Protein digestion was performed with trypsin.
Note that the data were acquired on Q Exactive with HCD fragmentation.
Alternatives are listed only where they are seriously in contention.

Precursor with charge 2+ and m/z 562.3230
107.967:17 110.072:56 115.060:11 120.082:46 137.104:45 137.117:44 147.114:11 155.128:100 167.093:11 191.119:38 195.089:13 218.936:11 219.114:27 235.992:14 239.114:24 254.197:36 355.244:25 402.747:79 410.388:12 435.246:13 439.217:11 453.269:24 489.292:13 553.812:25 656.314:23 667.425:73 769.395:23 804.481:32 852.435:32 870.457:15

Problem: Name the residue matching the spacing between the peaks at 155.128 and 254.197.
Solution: Difference 99.069, in line with valine (V) (residue mass 99.068).

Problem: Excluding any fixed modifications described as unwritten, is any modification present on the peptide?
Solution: Affirmative: a heavy SILAC label on K11.

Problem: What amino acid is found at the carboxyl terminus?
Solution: Lysine [K].

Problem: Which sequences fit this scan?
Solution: FATHGAALTVK[+8.0142]
P(correct): 0.99
Also possible: none in contention

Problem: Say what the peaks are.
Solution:
110.072,imm(H)
120.082,imm(F)
137.117,y1-H2O+
155.128,y1+
167.093,internal HG-CO
191.119,a2+
195.089,internal HG
219.114,b2+
239.114,internal TH
254.197,y2+
355.244,y3+
402.747,y8++
439.217,b4-H2O+
453.269,y9++
553.812,p-NH3++
656.314,b7+
667.425,y7+
769.395,b8+
804.481,y8+
852.435,b9-H2O+
870.457,b9+